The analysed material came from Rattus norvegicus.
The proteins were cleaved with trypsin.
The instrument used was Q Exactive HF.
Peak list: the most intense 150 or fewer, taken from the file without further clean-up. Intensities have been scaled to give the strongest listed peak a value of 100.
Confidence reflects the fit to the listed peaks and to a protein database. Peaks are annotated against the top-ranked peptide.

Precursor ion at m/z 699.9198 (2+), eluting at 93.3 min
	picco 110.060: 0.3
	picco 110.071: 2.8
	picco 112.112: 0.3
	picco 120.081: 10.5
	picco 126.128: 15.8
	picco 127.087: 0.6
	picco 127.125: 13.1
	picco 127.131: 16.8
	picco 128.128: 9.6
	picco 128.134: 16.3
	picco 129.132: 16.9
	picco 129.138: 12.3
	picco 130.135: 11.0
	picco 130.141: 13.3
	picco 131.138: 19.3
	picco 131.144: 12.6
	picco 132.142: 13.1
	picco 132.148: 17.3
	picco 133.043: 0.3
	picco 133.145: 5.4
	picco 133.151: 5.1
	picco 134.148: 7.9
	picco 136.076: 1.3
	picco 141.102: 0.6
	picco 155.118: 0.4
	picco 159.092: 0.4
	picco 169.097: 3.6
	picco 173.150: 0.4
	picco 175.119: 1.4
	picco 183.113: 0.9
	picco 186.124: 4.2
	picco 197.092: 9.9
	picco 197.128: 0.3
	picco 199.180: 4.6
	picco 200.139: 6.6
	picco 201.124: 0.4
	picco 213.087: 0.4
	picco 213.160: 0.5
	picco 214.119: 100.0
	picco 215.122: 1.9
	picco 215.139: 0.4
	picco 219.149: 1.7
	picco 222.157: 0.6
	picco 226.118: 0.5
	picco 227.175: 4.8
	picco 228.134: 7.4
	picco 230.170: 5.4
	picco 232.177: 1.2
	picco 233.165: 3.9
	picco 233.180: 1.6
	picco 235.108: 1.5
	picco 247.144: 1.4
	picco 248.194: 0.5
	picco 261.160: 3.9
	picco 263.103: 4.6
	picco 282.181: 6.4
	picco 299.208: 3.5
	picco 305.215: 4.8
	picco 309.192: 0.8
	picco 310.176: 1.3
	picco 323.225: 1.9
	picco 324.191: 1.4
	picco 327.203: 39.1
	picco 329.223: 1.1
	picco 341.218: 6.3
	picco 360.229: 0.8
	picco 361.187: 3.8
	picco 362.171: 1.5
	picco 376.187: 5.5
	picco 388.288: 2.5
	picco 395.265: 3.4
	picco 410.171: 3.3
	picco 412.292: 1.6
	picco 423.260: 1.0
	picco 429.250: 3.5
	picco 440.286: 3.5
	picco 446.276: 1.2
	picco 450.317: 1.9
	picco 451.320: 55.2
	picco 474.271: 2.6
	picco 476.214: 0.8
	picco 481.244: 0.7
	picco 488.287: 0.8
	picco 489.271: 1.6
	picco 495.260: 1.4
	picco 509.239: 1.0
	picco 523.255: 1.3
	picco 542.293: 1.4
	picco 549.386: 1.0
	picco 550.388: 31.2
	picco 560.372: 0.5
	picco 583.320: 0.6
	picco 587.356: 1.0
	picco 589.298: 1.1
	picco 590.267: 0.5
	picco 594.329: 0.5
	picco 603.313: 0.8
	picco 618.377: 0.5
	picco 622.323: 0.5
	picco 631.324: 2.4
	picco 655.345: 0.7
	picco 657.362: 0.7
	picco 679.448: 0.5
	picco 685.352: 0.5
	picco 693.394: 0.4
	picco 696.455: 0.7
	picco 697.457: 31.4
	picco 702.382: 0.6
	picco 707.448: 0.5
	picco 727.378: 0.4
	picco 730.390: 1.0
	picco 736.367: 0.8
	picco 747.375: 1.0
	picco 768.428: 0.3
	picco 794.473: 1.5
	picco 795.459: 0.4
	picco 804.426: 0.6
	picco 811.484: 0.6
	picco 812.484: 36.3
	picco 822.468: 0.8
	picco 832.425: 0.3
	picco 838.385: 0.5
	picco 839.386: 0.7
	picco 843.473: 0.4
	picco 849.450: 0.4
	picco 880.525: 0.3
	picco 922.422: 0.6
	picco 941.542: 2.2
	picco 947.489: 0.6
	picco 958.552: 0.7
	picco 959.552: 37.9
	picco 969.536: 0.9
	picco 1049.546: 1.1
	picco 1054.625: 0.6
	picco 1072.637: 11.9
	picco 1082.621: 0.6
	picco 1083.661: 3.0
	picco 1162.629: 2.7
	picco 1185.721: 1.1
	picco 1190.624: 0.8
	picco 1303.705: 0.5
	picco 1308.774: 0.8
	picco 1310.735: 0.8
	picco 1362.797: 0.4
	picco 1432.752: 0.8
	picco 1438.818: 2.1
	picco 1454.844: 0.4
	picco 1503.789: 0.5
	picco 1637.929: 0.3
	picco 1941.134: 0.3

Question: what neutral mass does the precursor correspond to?
Taking the proton mass 1.00728 off the m/z and then multiplying by 2 gives 1397.825 Da.

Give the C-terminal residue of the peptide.
Lysine, written K.

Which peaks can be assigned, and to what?
451.320  y1
550.388  y2
697.457  y3
812.484  y4
959.552  y5
1072.637  y6
1185.721  y7
214.119  b2
327.203  b3
440.286  b4
587.356  b5
702.382  b6
849.450  b7
679.448  y3-H2O
794.473  y4-H2O
795.459  y4-NH3
941.542  y5-H2O
1054.625  y6-H2O
197.092  b2-NH3
309.192  b3-H2O
310.176  b3-NH3
423.260  b4-NH3
685.352  b6-NH3
832.425  b7-NH3
186.124  a2
299.208  a3
412.292  a4
199.180  internal IL-CO
200.139  internal NI-CO
219.149  internal FV-CO
227.175  internal IL
228.134  internal NI
233.165  internal LF-CO
235.108  internal FD-CO
247.144  internal FV
261.160  internal LF
263.103  internal FD
341.218  internal NIL
362.171  internal DFV
376.187  internal LFD
410.171  internal FDF
488.287  internal NILF
489.271  internal ILFD
509.239  internal FDFV
523.255  internal LFDF
120.081  immonium F
305.215  intact tag
126.128  reporter ion
127.125  reporter ion
127.131  reporter ion
128.128  reporter ion
128.134  reporter ion
129.132  reporter ion
129.138  reporter ion
130.135  reporter ion
130.141  reporter ion
131.138  reporter ion
131.144  reporter ion
132.142  reporter ion
132.148  reporter ion
133.145  reporter ion
133.151  reporter ion
134.148  reporter ion
215.122  b2 M+1

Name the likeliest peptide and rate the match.
VNILFDFVK[+304.2071]
Reliability: 99%

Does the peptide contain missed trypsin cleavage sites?
There are none.

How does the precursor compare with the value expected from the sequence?
The theoretical m/z is 699.9194, which gives an error of +0.5 ppm.